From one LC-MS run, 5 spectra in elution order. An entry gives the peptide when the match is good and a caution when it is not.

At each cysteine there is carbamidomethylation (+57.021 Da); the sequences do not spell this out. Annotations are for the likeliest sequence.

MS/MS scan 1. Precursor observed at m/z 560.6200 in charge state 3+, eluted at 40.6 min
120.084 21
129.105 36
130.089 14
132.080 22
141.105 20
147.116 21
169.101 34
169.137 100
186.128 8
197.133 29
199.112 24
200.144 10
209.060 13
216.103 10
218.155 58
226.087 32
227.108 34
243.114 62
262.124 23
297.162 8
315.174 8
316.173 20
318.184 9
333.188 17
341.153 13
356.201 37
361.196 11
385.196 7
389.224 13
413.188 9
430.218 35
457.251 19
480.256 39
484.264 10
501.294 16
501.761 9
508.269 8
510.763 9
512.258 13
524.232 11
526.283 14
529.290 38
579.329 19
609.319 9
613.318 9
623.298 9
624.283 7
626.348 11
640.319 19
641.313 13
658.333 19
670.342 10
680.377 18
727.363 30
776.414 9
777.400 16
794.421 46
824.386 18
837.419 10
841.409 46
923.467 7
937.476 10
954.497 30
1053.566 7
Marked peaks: 120.08 (immonium F); 526.28 (y5); 658.33 (y13++)
Assignment: PVPAFNVIN[+0.9840]GGSHAGNK
Probability correct: 35%
Competing matches: PVPAFN[+0.9840]VINGGSHAGNK, probability 20%

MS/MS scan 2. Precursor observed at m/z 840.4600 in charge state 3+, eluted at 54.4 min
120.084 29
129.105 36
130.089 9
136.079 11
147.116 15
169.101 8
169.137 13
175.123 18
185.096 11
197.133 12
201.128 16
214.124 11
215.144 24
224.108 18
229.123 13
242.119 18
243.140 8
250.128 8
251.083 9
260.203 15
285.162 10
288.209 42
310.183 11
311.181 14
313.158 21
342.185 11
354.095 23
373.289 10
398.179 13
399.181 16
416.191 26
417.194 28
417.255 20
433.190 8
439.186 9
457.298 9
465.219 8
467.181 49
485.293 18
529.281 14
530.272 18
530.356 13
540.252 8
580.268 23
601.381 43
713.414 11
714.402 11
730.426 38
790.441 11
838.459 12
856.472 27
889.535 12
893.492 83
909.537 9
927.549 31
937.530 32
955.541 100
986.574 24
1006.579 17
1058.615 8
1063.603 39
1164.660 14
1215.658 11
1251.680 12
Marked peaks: 120.08 (immonium F); 136.08 (immonium Y); 1251.68 (y11)
Assignment: [+42.0106]-AKGLFRAAVPSGASTGIYEALELR
Probability correct: 60%

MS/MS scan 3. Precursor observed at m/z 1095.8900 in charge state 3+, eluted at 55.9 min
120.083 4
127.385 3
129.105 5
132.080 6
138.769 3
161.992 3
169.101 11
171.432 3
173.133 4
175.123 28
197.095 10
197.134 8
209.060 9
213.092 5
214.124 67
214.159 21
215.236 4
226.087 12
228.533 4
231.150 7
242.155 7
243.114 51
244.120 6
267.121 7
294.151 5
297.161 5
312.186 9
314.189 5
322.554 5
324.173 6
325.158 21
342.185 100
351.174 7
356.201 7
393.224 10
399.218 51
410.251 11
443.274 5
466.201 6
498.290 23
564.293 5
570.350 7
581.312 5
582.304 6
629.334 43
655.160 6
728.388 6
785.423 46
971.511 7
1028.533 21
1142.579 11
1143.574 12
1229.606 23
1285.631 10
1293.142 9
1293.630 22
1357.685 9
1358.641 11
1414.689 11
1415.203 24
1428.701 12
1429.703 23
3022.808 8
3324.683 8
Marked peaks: 175.12 (y1); 312.19 (y2); 399.22 (y3); 498.29 (y4); 629.33 (y5); 728.39 (y6); 785.42 (y7); 971.51 (y8); 1028.53 (y9); 1142.58 (y10); 1143.57 (y10 M+1); 1229.61 (y11); 1357.69 (y12); 1428.70 (y13); 1429.70 (y13 M+1)
Assignment: KVNQIGSVTESIQACKLAQSNGWGVMVSHR picked at isotope +1
Probability correct: 45%
Competing matches: KVNQIGSVTESIQACKLAQSN[+0.9840]GWGVMVSHR, probability 10%

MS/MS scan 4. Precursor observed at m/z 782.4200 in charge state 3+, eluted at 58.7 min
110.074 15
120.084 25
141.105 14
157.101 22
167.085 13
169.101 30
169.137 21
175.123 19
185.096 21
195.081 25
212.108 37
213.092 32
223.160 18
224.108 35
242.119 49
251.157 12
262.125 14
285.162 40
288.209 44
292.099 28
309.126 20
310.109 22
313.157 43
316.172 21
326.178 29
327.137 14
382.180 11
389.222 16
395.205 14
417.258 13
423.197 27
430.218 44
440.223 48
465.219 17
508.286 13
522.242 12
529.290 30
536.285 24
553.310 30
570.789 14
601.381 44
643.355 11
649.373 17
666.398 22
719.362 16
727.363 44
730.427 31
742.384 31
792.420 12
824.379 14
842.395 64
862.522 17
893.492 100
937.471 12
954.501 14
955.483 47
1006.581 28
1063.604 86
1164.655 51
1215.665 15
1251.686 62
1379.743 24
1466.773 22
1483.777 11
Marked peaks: 110.07 (immonium H); 120.08 (immonium F); 310.11 (b3-NH3); 824.38 (y9-NH3)
Assignment: NPDLILPVPAFNVINGGSHAGNK picked at isotope +1
Probability correct: 45%
Competing matches: NPDLILPVPAFNVIN[+0.9840]GGSHAGNK, probability 5%; NPDLILPVPAFN[+0.9840]VINGGSHAGNK, probability 5%

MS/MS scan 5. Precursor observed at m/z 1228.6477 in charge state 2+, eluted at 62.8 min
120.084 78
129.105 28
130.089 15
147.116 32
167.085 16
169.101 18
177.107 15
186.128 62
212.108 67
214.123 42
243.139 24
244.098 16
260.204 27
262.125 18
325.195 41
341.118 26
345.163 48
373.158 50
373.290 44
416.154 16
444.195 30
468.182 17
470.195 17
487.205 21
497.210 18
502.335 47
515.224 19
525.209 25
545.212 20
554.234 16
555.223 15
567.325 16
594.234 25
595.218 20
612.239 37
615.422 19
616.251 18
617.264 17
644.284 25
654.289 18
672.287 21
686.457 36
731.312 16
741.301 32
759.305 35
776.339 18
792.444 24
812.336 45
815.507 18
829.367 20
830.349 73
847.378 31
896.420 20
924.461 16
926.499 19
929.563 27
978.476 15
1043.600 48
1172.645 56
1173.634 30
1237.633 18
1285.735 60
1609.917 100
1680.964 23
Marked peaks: 120.08 (immonium F); 759.31 (b8-NH3); 929.56 (y8); 1043.60 (y9); 1172.65 (y10); 1285.74 (y11); 1609.92 (y14); 1680.96 (y15)
Assignment: NVGDEGGFAPNILENKEGLELLK
Probability correct: 90%

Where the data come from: Biological source: Homo sapiens. Fragmentation was carried out by HCD.